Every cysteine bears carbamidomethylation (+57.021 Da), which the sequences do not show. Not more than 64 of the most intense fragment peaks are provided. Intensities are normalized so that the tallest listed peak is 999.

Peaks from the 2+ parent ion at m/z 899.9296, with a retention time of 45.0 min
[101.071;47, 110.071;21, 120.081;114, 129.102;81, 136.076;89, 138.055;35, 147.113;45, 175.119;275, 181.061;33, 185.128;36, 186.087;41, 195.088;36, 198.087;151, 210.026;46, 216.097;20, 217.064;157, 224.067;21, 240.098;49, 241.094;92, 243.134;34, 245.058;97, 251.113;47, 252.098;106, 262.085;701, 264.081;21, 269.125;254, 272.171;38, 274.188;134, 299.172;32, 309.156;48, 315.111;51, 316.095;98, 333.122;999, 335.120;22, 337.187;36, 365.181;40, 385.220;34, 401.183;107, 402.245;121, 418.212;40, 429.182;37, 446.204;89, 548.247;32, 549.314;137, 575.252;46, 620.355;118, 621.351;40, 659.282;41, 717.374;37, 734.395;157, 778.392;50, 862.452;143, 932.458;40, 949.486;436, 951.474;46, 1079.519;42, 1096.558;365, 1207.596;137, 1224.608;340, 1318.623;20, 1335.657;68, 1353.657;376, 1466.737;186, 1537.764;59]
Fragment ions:
m/z 175.12: y1
m/z 274.19: y2
m/z 402.25: y3
m/z 549.31: y4
m/z 620.36: y5
m/z 734.40: y6
m/z 862.45: y7
m/z 949.49: y8
m/z 1096.56: y9
m/z 1224.61: y10
m/z 1353.66: y11
m/z 1466.74: y12
m/z 1537.76: y13
m/z 262.09: b2
m/z 333.12: b3
m/z 446.20: b4
m/z 575.25: b5
m/z 385.22: y3-NH3
m/z 717.37: y6-NH3
m/z 932.46: y8-NH3
m/z 1079.52: y9-NH3
m/z 1207.60: y10-NH3
m/z 1335.66: y11-H2O
m/z 198.09: b2-CH4SO
m/z 245.06: b2-NH3
m/z 269.13: b3-CH4SO
m/z 315.11: b3-H2O
m/z 316.10: b3-NH3
m/z 429.18: b4-NH3
m/z 418.21: a4
m/z 185.13: internal AL
m/z 186.09: internal NA
m/z 216.10: internal SQ
m/z 243.13: internal LE
m/z 299.17: internal NAL
m/z 101.07: immonium Q
m/z 120.08: immonium F
Peptide call: M(+15.99)NALEQFSQNAFQVR (0.99)
PTMs: oxidation on M1
Chemical formula: C77H119N23O25S
Precursor error: -1.2 ppm
Intensity explained: 81%
Bonds covered: 13 of 14
Protein: EF-hand calcium-binding domain-containing protein 5 (EFCAB5, A4FU69)
Organism: Homo sapiens
Order not shown by the fragments: M1-N2

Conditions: Sample origin: Homo sapiens. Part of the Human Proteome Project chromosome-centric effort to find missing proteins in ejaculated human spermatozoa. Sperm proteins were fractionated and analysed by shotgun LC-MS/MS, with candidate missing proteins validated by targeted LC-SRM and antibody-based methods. Experimental condition: material: ejaculated spermatozoa. Enzyme used for proteolysis: trypsin. For these spectra the fragmentation method was HCD.